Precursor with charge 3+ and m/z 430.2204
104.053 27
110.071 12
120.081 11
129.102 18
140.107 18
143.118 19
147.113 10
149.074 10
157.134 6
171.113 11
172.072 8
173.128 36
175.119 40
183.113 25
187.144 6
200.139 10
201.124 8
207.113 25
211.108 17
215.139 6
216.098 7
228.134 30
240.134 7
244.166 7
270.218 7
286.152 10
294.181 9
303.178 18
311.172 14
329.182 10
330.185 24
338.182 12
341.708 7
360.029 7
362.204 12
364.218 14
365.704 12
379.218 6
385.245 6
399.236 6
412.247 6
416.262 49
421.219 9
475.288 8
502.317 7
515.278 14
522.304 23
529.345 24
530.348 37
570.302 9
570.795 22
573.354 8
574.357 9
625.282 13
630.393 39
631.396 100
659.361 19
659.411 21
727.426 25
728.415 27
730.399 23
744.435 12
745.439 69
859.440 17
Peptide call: MQGLEAHK(+56.03)YR - highly likely
Modifications: propionylation on K8 | Share of listed intensity explained: 23% | Backbone bonds with an ion: 7 of 9 | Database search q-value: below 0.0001 | Precursor neutral mass: 1287.639 Da
Peak assignments:
104.05  immonium M
110.07  immonium H
175.12  y1
330.19  y4++
338.18  y2
365.70  y5++
421.22  y6-H2O++
515.28  y8++
522.30  y3
570.30  y9-H2O++
570.80  y9-NH3++
659.36  y4
730.40  y5
859.44  y6

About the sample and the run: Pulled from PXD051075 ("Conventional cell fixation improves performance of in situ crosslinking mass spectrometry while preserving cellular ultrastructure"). The study's record names Escherichia coli and Homo sapiens. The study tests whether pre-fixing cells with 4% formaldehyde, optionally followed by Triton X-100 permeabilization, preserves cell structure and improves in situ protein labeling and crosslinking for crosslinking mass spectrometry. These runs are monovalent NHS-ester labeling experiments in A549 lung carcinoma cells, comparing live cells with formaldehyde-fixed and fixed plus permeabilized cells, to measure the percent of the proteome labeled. The sample: strain: A549; material: cells; treatment: 4% formaldehyde fixation; dose: 1 mM labeling reagent; time: 30 min labeling; medium: Ham's F-12K with 10% FBS. Digestion enzyme: trypsin. Instrument and fragmentation method: Orbitrap Eclipse, HCD.